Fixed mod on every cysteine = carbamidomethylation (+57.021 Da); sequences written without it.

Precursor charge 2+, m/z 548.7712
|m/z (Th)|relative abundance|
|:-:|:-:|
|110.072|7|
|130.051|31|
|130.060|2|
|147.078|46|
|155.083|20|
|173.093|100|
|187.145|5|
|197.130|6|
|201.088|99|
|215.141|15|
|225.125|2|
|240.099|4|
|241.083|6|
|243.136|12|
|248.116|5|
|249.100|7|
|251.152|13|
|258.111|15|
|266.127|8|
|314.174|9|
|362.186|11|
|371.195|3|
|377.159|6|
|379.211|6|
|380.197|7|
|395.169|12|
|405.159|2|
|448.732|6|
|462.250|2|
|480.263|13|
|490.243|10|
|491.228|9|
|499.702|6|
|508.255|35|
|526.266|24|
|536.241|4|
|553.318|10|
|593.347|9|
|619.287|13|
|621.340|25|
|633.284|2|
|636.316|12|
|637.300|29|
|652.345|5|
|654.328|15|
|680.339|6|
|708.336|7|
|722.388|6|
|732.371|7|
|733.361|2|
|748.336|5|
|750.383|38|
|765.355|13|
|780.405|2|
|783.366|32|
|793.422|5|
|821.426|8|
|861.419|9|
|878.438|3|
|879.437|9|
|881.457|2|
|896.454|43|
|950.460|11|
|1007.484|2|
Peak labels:
- 173.093: a2
- 201.088: b2
- 147.078: y1
- 896.454: y7
- 508.255: y4-H2O
- 783.366: y6
- 130.051: y1-NH3
- 637.300: y5-NH3
- 526.266: y4
- 258.111: y2-H2O
- 215.141: internal EL-CO
- 654.328: y5
- 765.355: y6-H2O
- 251.152: internal HL
- 395.169: internal EQH
- 243.136: internal EL
- 636.316: y5-H2O
- 950.460: b8
- 362.186: internal HLE-H2O
- 314.174: b3
- 879.437: y7-NH3
- 821.426: b7
- 266.127: internal QH
- 110.072: immonium H
- 708.336: b6
- 380.197: internal HLE
- 379.211: internal QHL
- 680.339: a6
- 377.159: internal EQH-H2O
- 448.732: y7++
- 793.422: a7
- 371.195: y3-H2O
- 878.438: y7-H2O
- 1007.484: y8-H2O
- 225.125: internal EL-H2O
First choice: AELEQHLEQ (0.99)
Mods: none | Calculated mass: 1095.5197 Da | Error: +7.5 ppm | Intensity explained: 74% | From protein: Coiled-coil domain-containing protein 6 (CCDC6, Q16204) | Position in protein: 157-165 | Organism: Homo sapiens

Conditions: The sample derives from Homo sapiens. Fragmentation method: HCD.